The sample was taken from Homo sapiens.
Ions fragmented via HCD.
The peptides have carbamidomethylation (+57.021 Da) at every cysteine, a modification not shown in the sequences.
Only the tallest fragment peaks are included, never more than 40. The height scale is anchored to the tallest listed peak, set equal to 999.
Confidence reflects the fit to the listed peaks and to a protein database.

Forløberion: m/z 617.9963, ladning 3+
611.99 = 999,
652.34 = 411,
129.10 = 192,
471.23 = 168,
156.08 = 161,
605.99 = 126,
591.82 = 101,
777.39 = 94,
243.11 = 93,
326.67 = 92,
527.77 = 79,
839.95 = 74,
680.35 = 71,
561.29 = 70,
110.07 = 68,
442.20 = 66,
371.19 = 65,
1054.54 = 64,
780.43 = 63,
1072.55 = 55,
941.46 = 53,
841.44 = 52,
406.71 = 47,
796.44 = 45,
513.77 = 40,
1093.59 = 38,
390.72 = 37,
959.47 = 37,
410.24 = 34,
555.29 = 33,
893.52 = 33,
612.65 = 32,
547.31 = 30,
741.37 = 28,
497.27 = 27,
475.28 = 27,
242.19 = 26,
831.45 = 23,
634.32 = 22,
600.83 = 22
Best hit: [Acetyl]-KKGHHEAEIKPLAQSH 0.99
PTMs: acetylation on the N-terminus
Cleavages seen: 11 of 15
Source protein: Myoglobin (MB, P02144)
Protein positions: 79-94
Precursor neutral mass: 1850.967 Da
Residues the ladder does not order: G3-H4, H5-E6, A7-E8, A13-Q14
Assigned peaks: y(1) +H at 156.08, y(2) +S at 243.11, y(4) +AQ at 442.20, y(5) +L at 555.29, y(6) +P at 652.34, y(6) 2+ at 326.67, y(7) +K at 780.43, y(7) 2+ at 390.72, y(8) +I at 893.52, y(10) +AE at 1093.59, y(10) 2+ at 547.31, y(12) 2+ +HE at 680.35, y(14) 2+ +GH at 777.39, y(15) 2+ +K at 841.44, y(15) 3+ at 561.29, b(8) at 959.47, b(9) +I at 1072.55, b(10) 2+ +K at 600.83, y(6)-H2O at 634.32, b(4)-H2O at 475.28, b(6)-H2O at 741.37, b(6)-H2O 2+ at 371.19, b(7)-H2O 2+ at 406.71, b(8)-H2O at 941.46, b(8)-H2O 2+ at 471.23, b(9)-H2O at 1054.54, b(9)-H2O 2+ at 527.77, b(10)-H2O 2+ at 591.82, b(14)-H2O 2+ at 796.44, b(15)-H2O 2+ at 839.95, precursor-H2O 3+ at 611.99, int. IK at 242.19, int. PLAQ at 410.24, int. PLAQS at 497.27, imm(H) at 110.07